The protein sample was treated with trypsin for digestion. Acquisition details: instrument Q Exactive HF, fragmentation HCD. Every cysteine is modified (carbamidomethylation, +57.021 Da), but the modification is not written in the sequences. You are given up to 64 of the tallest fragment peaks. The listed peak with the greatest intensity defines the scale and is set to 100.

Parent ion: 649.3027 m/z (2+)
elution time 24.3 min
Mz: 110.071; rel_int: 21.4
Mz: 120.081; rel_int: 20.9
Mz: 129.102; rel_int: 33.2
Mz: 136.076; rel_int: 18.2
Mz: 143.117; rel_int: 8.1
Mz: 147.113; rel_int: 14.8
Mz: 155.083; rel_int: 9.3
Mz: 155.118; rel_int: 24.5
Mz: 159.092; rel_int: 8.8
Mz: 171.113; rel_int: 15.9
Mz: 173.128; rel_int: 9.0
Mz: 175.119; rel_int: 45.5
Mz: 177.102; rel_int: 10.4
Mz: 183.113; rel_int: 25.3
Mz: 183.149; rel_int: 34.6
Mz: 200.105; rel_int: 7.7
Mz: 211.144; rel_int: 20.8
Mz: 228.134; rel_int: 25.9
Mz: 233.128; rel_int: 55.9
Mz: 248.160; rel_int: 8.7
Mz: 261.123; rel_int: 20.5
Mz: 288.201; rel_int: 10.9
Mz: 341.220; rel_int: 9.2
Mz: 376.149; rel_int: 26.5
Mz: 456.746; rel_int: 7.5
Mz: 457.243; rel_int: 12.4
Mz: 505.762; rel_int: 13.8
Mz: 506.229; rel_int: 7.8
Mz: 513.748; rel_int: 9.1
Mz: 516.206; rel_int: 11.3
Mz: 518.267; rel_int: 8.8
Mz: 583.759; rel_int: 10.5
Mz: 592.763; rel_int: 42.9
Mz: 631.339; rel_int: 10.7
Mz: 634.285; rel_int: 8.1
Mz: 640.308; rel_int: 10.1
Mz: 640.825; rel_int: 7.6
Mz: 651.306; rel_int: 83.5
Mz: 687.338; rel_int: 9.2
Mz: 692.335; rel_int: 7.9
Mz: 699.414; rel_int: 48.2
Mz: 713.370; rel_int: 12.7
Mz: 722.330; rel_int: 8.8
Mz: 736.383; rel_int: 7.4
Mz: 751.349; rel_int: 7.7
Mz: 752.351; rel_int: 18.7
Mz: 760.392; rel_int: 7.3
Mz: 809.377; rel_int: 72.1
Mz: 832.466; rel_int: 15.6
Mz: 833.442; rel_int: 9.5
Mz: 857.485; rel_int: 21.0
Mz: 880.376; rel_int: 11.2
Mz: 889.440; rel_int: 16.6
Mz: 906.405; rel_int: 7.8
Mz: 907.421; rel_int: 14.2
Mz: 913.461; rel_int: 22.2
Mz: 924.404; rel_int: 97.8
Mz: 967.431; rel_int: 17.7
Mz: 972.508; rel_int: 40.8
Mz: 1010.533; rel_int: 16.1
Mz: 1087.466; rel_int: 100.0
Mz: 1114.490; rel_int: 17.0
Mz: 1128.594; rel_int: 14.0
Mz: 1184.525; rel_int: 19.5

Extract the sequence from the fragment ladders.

Precursor (2+) at m/z 649.3027: neutral mass 1296.591 Da.

y series, C-terminal end first, starting from the mass of water plus a proton (19.018):
y1 175.119: +156.101 = R
y? 651.306: +476.187 = a gap of unknown composition
y? 752.351: +101.045 = T
y? 809.377: +57.026 = G
y? 924.404: +115.027 = D
y? 1087.466: +163.062 = Y
y? 1184.525: +97.059 = P
From: last y ion; to: whole peptide (MH+); difference: 113.07 = L/I

Beginning at a proton (1.007), read the b ions from the N-terminus:
b2 211.144: +210.137 = a mass that would fit L/I + P
b? 907.421: +696.277 = a gap of unknown composition
What is left from the last b ion to MH+ less water: 372.17 = a mass that would fit W + W

b 907.421 plus y 651.306 differs from the neutral mass plus two protons by 260.12 = a mass that would fit L/I + M(+15.99), or P + Y
b 907.421 plus y 175.119 differs from the neutral mass plus two protons by 216.07 = a mass that would fit D + T, or E + S

These steps get as far as LPYDGT[260.12][216.07]R, leaving the gaps open. L = Leu or Ile.

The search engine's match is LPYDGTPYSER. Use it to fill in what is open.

PY accounts for the 260.12 gap (calc. 260.116).
SE accounts for the 216.07 gap (calc. 216.075).
Its calculated mass is 1296.599 Da, and the precursor gives 1296.591.

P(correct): 0.99
Interpreted peaks: 136.076 -> immonium Y, 175.119 -> y1, 183.149 -> a2, 211.144 -> b2, 233.128 -> int(PY-CO), 261.123 -> int(PY), 376.149 -> int(PYD), 583.759 -> y10-H2O²⁺, 592.763 -> y10²⁺, 634.285 -> y5-NH3, 640.308 -> p-H2O²⁺, 651.306 -> y5, 752.351 -> y6, 809.377 -> y7, 907.421 -> b8, 924.404 -> y8, 1087.466 -> y9, 1184.525 -> y10